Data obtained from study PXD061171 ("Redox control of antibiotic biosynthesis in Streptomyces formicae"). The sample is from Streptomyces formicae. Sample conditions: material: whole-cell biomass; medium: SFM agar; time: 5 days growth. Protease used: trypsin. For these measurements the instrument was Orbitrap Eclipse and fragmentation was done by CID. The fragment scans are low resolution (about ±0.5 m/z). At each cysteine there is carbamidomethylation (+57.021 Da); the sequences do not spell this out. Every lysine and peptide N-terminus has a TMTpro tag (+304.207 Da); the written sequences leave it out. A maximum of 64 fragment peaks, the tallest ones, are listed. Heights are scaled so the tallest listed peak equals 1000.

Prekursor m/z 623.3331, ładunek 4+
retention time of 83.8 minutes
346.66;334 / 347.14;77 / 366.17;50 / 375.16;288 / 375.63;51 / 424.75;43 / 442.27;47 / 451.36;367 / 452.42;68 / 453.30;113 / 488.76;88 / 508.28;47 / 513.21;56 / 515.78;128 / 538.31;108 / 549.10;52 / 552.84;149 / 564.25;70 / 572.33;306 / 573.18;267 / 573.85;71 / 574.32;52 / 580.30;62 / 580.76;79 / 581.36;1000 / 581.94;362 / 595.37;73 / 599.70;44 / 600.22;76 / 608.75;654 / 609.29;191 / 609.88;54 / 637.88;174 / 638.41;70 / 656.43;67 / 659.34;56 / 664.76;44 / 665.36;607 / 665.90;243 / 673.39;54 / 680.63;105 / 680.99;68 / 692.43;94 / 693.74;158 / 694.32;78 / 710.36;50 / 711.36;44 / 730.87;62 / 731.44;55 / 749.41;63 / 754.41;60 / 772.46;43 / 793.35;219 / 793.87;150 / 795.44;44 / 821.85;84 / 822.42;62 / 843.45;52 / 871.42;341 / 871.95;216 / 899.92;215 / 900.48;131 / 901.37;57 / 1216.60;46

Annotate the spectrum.
581.36 -> y10(2+), 665.36 -> b9(2+), 451.36 -> y1, 871.42 -> b14(2+), 346.66 -> y4(2+), 572.33 -> y10-18(2+), 375.16 -> y5(2+), 793.35 -> b12(2+), 899.92 -> b15(2+), 637.88 -> y11(2+), 693.74 -> b10(2+), 552.84 -> y9(2+), 515.78 -> b6(2+), 453.30 -> y7(2+), 538.31 -> y2, 692.43 -> y4, 488.76 -> y8(2+), 821.85 -> b13(2+), 595.37 -> y3, 749.41 -> y5, 730.87 -> y13(2+), 580.30 -> b2, 754.41 -> b4, 673.39 -> y12(2+), 1216.60 -> b8, 795.44 -> y14(2+)

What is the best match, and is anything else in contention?
FQSSFEDALGQAGVGPGSK
ID confidence: 99%

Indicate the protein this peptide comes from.
Methyltransferase (KY5_6657, A0A291QJQ8), residues 26 to 44.

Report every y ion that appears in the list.
y1, y2, y3, y4, y5, y7, y8, y9, y10, y11, y12, y13 and y14.